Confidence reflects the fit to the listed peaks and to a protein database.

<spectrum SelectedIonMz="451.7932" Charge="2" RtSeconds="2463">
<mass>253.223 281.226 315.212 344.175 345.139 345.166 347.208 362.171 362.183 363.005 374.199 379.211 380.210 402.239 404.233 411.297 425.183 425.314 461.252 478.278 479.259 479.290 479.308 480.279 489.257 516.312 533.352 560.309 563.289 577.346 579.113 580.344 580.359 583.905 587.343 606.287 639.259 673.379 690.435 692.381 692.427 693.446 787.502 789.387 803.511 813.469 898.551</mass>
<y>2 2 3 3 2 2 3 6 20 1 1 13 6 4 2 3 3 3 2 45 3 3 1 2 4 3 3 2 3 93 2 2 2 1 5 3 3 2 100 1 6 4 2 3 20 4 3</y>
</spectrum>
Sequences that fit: {"VLLVVFGR": 0.99}
Precursor mass error: -3.4 ppm | Bond coverage: 5 of 7 | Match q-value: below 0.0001
Fragment assignments: 362.183 y3-17; 379.211 y3; 425.314 b4; 461.252 y4-17; 478.278 y4; 560.309 y5-17; 577.346 y5; 690.435 y6; 803.511 y7

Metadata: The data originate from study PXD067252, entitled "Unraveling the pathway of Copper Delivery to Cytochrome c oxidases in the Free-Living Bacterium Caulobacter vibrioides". Material from Caulobacter vibrioides NA1000 was analysed. Recorded for this sample: strain: NA1000; material: whole cells. The enzyme used for digestion was trypsin. Instrument | timsTOF Pro.